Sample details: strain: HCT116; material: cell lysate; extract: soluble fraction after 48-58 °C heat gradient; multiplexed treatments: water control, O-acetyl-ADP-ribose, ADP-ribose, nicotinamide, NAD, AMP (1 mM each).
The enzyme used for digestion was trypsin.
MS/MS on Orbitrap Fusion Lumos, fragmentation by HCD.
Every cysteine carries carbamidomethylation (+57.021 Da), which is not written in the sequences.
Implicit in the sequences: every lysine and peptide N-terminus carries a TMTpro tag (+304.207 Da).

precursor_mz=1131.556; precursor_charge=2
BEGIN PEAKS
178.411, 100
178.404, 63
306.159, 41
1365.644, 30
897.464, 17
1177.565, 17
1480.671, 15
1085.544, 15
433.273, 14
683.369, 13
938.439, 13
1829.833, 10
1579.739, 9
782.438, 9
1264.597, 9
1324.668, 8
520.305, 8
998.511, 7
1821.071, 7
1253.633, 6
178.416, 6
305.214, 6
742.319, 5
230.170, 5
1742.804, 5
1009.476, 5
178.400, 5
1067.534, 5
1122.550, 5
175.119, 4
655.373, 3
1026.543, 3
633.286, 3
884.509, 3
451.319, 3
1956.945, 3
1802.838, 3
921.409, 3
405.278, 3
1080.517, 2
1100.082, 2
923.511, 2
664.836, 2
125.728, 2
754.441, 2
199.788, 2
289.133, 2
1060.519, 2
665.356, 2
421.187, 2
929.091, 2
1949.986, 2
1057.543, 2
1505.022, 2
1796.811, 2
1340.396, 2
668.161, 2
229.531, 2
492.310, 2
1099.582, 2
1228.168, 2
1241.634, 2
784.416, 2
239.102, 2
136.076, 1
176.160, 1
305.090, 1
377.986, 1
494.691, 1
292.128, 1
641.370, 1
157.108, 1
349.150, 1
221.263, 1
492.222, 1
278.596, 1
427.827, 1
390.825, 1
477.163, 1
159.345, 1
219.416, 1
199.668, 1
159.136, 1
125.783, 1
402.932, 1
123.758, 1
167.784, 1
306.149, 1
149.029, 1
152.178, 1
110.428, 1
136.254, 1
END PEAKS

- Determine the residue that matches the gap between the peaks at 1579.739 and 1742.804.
  Gap of 163.065 observed, consistent with residue mass 163.063 for tyrosine (Y).

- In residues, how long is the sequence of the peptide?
  The peptide is 18 residues long.

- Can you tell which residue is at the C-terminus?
  Arginine (R).

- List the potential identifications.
  QSYVDTSPAAPVSYADMR
Reliability: secure, 99%

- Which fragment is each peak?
  y2 (306.159); y13 (1365.644); b5 (897.464); y11 (1177.565); y14 (1480.671); b7 (1085.544); b1 (433.273); b3 (683.369); y8 (938.439); y17 (1829.833); y15 (1579.739); b4 (782.438); y12 (1264.597); b10 (1324.668); b2 (520.305); b6 (998.511); b9 (1253.633); tag ion (305.214); y6 (742.319); y16 (1742.804); y9 (1009.476); b7-H2O (1067.534); p-H2O^2 (1122.550); y1 (175.119); a3 (655.373); internal PVSYAD (633.286); b16 (1956.945); y8-NH3 (921.409); a1 (405.278); y10 (1080.517); a4 (754.441); y2-NH3 (289.133); b3-H2O (665.356); y3 (421.187); a7 (1057.543); a2 (492.310); immonium Y (136.076); y1-H2O (157.108); y4 (492.222)

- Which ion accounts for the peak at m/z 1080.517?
  The peak at m/z 1080.517 is the ion y10, which here means the last 10 residues (AAPVSYADMR), charge 1+.

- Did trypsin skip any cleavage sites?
  Missed cleavages: none.

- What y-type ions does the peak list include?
  y1, y2, y3, y4, y6, y8, y9, y10, y11, y12, y13, y14, y15, y16 and y17.

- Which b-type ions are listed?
  b1, b2, b3, b4, b5, b6, b7, b9, b10 and b16.